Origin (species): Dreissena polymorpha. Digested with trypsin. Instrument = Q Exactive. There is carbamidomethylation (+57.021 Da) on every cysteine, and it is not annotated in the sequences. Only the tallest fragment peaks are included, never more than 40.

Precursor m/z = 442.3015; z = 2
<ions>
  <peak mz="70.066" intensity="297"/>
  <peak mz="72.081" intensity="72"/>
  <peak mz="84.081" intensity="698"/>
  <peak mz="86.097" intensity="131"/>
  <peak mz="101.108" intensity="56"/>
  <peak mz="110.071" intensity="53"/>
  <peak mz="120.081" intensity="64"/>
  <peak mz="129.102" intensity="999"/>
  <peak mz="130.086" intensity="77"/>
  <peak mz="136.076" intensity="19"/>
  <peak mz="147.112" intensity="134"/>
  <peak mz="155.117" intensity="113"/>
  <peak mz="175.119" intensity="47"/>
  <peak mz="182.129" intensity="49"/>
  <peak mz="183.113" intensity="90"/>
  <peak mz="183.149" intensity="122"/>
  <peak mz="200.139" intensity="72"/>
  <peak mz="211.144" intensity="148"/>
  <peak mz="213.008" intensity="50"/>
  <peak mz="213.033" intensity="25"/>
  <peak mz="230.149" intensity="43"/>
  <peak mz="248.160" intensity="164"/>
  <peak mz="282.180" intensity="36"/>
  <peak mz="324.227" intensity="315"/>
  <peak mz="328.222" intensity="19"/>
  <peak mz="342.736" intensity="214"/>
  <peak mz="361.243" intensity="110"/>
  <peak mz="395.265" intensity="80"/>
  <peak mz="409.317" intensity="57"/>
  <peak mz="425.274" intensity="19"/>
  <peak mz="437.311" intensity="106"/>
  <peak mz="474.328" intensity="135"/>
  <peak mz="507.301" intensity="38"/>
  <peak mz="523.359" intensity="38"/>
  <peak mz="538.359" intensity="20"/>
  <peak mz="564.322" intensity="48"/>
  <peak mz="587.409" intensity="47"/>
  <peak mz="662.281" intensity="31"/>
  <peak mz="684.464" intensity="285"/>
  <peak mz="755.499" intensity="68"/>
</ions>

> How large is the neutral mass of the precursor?
It comes to 882.588 Da, via (m/z − 1.00728) × 2.

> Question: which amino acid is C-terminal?
K, that is, lysine.

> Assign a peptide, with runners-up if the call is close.
KAPILITK
Reliability: 0.99
Not ruled out: none in contention

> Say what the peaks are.
ion	m/z
imm. P	70.066
imm. K-NH3	84.081
imm. L/I	86.097
a1	101.108
y1-H2O	129.102
y1-NH3	130.086
y1	147.112
b2-H2O	182.129
b2-NH3	183.113
b2	200.139
y2-H2O	230.149
y2	248.160
internal-API	282.180
internal-PIL	324.227
internal-LIT	328.222
y6^2+	342.736
y3	361.243
internal-APIL	395.265
internal-PILI	437.311
y4	474.328
b5	523.359
internal-PILIT	538.359
y5	587.409
y6	684.464
y7	755.499

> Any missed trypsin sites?
1 in total, after K1.

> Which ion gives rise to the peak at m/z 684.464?
The ion y6 accounts for m/z 684.464: the last 6 residues (PILITK), charge 1+.

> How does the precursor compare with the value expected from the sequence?
The m/z should be 442.3024 in theory, so the error is -2.0 ppm.

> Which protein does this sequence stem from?
proton-translocating NAD(P)(+) transhydrogenase (DPMN_020979, A0A9D4NLG1), residues 53 to 60; number of other genes with the same peptide: 1.